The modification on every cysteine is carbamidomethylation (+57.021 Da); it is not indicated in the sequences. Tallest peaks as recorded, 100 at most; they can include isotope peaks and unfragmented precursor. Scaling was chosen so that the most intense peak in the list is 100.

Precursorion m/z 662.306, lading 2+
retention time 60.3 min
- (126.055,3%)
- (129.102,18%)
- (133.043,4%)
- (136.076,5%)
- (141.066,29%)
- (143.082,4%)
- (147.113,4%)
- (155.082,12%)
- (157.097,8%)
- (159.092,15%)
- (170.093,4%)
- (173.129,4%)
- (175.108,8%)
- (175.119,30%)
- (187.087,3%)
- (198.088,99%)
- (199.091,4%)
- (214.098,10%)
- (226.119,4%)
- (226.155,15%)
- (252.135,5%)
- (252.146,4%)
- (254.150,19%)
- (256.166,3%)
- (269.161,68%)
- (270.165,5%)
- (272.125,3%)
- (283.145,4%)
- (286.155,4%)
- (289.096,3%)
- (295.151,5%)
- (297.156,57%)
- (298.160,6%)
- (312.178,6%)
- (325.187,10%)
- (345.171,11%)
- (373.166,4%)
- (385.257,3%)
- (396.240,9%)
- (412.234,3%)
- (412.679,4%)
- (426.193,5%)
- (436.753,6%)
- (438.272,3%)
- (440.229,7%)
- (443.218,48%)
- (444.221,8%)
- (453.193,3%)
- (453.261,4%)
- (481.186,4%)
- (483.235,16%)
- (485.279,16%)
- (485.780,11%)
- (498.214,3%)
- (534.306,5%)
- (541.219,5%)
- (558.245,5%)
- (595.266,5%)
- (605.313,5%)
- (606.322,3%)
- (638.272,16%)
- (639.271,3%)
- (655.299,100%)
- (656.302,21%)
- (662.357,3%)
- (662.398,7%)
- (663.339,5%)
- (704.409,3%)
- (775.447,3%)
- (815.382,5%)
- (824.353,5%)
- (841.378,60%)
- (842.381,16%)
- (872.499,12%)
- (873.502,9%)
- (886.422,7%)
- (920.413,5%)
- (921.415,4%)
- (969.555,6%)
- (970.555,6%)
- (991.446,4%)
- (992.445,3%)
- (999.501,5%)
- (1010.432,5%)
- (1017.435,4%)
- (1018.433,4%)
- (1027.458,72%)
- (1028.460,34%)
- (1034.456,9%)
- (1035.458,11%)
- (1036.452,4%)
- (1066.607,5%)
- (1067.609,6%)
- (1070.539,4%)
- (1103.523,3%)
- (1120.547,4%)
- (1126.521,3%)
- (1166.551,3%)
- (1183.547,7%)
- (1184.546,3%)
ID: (carb)-PGVWWPDMHR
Reliability: 99%
Intensity explained: 69%
Backbone bonds with an ion: 9 of 9
Protein: Xaa-Pro dipeptidase (PEPD, P12955)
Organism: Homo sapiens
Residues the ladder does not order: none
Peak identities: 129.10 = internal GV-CO | 141.07 = b1 | 157.10 = internal GV | 159.09 = immonium W | 170.09 = a2 | 175.12 = y1 | 198.09 = b2 | 199.09 = b2 iso1 | 269.16 = a3 | 270.17 = a3 iso1 | 286.16 = internal VW | 295.15 = y2-NH3 | 297.16 = b3 | 298.16 = b3 iso1 | 312.18 = y2 | 345.17 = internal WW-CO | 373.17 = internal WW | 412.68 = y6-NH3^2 | 426.19 = y3-NH3 | 443.22 = y3 | 444.22 = y3 iso1 | 481.19 = internal PDMH | 483.24 = b4 | 541.22 = y4-NH3 | 558.25 = y4 | 638.27 = y5-NH3 | 639.27 = y5-NH3 iso1 | 655.30 = y5 | 656.30 = y5 iso1 | 824.35 = y6-NH3 | 841.38 = y6 | 842.38 = y6 iso1 | 1010.43 = y7-NH3 | 1027.46 = y7 | 1028.46 = y7 iso1 | 1126.52 = y8 | 1183.55 = y9 | 1184.55 = y9 iso1

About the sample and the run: The sample was prepared from Homo sapiens. Recorded for this sample: clinical group: histologically normal; time: adult; material: monocytes; extract: basic reversed-phase peptide fractionation; method: basic reversed-phase fractionation, LTQ Orbitrap Elite; fraction: 17. The protease here was trypsin. Tandem mass spectra were obtained by HCD.